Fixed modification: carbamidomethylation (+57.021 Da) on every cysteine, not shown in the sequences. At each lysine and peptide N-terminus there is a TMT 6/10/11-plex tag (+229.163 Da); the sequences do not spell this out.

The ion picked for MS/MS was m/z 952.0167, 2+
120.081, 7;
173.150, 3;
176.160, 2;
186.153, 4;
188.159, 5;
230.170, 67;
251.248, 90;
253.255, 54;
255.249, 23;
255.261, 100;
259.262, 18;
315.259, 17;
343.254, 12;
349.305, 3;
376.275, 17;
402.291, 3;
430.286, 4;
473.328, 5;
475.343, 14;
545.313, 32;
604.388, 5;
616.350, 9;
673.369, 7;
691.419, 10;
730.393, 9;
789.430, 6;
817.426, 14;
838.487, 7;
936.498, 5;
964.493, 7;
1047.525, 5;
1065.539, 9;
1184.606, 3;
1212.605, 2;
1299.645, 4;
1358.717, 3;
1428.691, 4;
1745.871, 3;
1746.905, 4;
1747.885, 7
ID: LSDAGGSFTFSEVK
Match confidence: 99%
Calculated mass: 1902.0140 Da
Cleavages seen: 13 of 13
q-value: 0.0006
Source protein: Actin-modulator (MGAL_10B082711, A0A8B6HGI4)
Location: 279-292
Stretches of unproven order: none
Fragment matches: immonium F = 120.081, tag ion = 230.170, a1 = 315.259, b1 = 343.254, y1 = 376.275, a2 = 402.291, b2 = 430.286, y2 = 475.343, b3 = 545.313, y3 = 604.388, b4 = 616.350, b5 = 673.369, y4 = 691.419, b6 = 730.393, a7 = 789.430, b7 = 817.426, y5 = 838.487, a8 = 936.498, b8 = 964.493, b9-18 = 1047.525, b9 = 1065.539, b10 = 1212.605, b11 = 1299.645, y11 = 1358.717, b12 = 1428.691

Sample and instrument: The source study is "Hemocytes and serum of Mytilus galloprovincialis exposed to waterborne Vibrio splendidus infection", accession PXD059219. Sample origin: Mytilus galloprovincialis. Experimental condition: run type: fraction series; material: hemocytes; tmt mix: 5 control and 5 Vibrio splendidus infected pools; fraction: high pH fraction 5. Protein cleavage by trypsin. The peptides were measured on LTQ Orbitrap Elite.